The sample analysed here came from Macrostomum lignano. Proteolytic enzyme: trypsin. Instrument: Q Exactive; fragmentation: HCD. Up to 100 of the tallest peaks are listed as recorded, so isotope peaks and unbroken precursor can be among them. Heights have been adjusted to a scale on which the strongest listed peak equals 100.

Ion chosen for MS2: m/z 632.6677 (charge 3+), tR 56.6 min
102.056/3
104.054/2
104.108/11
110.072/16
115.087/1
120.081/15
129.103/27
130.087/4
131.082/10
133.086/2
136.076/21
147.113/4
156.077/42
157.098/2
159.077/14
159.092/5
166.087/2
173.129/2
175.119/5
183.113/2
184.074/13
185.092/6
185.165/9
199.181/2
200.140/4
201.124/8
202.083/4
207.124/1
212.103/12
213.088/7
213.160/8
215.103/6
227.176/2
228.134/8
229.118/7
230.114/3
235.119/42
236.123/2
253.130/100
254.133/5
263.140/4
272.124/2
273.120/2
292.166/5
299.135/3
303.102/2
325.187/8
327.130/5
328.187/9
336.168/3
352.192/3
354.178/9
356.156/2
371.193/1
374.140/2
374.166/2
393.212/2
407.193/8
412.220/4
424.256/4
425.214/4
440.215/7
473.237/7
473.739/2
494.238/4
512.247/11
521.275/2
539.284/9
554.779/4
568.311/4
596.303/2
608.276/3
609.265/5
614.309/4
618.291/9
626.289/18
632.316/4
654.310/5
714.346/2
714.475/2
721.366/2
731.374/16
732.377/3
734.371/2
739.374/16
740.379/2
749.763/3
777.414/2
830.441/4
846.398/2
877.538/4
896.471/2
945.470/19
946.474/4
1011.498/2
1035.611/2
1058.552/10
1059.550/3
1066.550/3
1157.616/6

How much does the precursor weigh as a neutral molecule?
Mass (neutral) 1894.981 Da, computed as (m/z − 1.00728) × 3.

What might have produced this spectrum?
YKDPNIVDLVLNSATPH, probability 0.99

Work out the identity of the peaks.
[(156.077, "y1"), (253.130, "y2"), (354.178, "y3"), (425.214, "y4"), (512.247, "y5"), (626.289, "y6"), (739.374, "y7"), (1066.550, "y10"), (292.166, "b2"), (407.193, "b3"), (618.291, "b5"), (731.374, "b6"), (830.441, "b7"), (945.470, "b8"), (473.237, "b8++"), (1058.552, "b9"), (1157.616, "b10"), (235.119, "y2-H2O"), (336.168, "y3-H2O"), (494.238, "y5-H2O"), (608.276, "y6-H2O"), (609.265, "y6-NH3"), (721.366, "y7-H2O"), (714.346, "b6-NH3"), (131.082, "int. SA-CO"), (159.077, "int. SA"), (184.074, "int. NS-H2O"), (185.092, "int. DP-CO"), (185.165, "int. IV-CO"), (200.140, "int. NI-CO"), (201.124, "int. DL-CO"), (202.083, "int. NS"), (212.103, "int. PN"), (213.088, "int. DP"), (213.160, "int. IV"), (215.103, "int. VD"), (228.134, "int. NI"), (229.118, "int. DL"), (273.120, "int. NSA"), (325.187, "int. PNI"), (327.130, "int. DPN"), (328.187, "int. IVD"), (374.166, "int. NSAT"), (424.256, "int. PNIV"), (440.215, "int. DPNI"), (539.284, "int. PNIVD"), (110.072, "immonium H"), (136.076, "immonium Y"), (236.123, "y2-H2O iso1"), (254.133, "y2 iso1"), (473.739, "b8++ iso1"), (732.377, "b6 iso1"), (740.379, "y7 iso1"), (946.474, "b8 iso1"), (1059.550, "b9 iso1")]

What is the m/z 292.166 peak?
m/z 292.166 is due to b2, that is, the first 2 residues (YK), charge 1+.

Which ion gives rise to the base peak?
m/z 253.130 is labelled y2, which refers to the last 2 residues (PH), charge 1+.

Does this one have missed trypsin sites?
1, namely after K2.